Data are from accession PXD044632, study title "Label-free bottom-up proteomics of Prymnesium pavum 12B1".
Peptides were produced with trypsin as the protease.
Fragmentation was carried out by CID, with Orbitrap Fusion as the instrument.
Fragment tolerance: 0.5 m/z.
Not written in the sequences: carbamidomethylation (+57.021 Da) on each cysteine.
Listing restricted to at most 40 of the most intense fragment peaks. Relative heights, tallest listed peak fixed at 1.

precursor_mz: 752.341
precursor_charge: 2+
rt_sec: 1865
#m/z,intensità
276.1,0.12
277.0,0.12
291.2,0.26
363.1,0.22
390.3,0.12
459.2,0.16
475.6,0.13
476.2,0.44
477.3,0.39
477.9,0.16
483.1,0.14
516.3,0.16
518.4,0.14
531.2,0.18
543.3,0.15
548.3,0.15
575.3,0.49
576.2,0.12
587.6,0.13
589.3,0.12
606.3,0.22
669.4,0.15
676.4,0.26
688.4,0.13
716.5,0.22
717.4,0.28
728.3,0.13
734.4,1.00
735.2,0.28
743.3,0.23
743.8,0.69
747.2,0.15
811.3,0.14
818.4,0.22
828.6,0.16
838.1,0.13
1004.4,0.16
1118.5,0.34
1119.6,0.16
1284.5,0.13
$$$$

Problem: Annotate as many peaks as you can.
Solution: y4 at 518.4, y5 at 575.3, y6 at 676.4, y8 at 818.4, y10 at 1004.4, y11 at 1118.5, b7-NH3 at 669.4, parent-H2O^2 at 743.8, y5+i at 576.2, y11+i at 1119.6

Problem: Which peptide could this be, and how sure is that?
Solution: VSQANGEAATGPMDR - firm

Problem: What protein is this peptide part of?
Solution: Phosphodiesterase (AB1Y20_011050, A0AB34ILI3), residues 7 to 21.

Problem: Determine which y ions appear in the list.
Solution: y4, y5, y6, y8, y10 and y11.

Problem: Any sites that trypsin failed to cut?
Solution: Zero.